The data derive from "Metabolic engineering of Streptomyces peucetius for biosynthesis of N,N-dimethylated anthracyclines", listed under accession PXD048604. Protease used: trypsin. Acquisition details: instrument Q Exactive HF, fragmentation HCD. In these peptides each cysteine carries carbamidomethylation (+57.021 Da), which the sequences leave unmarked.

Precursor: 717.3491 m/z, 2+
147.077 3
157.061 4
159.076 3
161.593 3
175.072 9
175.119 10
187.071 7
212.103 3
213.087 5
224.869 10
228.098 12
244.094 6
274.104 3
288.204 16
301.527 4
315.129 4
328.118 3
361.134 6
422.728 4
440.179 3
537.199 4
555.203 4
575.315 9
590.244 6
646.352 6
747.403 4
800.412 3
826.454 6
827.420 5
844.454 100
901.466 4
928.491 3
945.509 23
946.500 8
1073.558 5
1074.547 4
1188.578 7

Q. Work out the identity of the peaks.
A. 175.119 [y1] | 288.204 [y2] | 575.315 [y5] | 646.352 [y6] | 747.403 [y7] | 844.454 [y8] | 422.728 [y8++] | 945.509 [y9] | 1073.558 [y10] | 1188.578 [y11] | 175.072 [b2] | 361.134 [b4] | 590.244 [b6] | 826.454 [y8-H2O] | 827.420 [y8-NH3] | 157.061 [b2-H2O] | 228.098 [b3-H2O] | 147.077 [a2] | 159.076 [internal SA] | 187.071 [internal AD] | 244.094 [internal DQ] | 274.104 [internal SAD] | 315.129 [internal ADQ]

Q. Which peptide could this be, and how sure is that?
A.
#1 SSADQTPTASAELR: very strong, 99%

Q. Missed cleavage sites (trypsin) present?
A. None present.

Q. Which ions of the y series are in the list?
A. y1, y2, y5, y6, y7, y8, y9, y10 and y11.